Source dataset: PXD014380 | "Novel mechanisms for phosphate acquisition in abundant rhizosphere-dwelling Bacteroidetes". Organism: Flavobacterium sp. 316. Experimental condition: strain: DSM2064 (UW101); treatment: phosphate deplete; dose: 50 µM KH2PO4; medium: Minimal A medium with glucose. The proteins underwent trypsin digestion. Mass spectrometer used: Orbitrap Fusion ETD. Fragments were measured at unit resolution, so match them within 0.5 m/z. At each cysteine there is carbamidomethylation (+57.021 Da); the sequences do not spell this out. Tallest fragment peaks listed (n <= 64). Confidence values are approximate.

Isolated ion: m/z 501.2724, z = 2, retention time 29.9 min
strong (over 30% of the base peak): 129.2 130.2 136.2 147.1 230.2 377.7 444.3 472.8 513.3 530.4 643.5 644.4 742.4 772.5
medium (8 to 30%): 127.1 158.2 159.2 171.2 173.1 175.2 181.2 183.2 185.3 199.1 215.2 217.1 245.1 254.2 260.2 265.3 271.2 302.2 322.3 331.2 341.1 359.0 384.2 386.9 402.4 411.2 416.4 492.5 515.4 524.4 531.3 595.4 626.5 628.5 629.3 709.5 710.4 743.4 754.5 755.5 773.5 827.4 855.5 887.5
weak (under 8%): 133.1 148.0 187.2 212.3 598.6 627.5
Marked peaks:
147.1  y1
260.2  y2
416.4  y3
530.4  y4
643.5  y5
322.3  y5 2+
772.5  y6
386.9  y6 2+
887.5  y7
444.3  y7 2+
472.8  y8 2+
230.2  b3
359.0  b4
742.4  b7
855.5  b8
129.2  y1-H2O
754.5  y6-H2O
755.5  y6-NH3
212.3  b3-H2O
341.1  b4-H2O
492.5  p-H2O 2+
531.3  y4 isotope
644.4  y5 isotope
743.4  b7 isotope
773.5  y6 isotope
Best hit: GGDEINRIK (secure)
Theoretical neutral mass: 1000.5302 Da
Intensity explained: 55%
Cleavages seen: 8 of 8
Order not fixed by the main ion series: none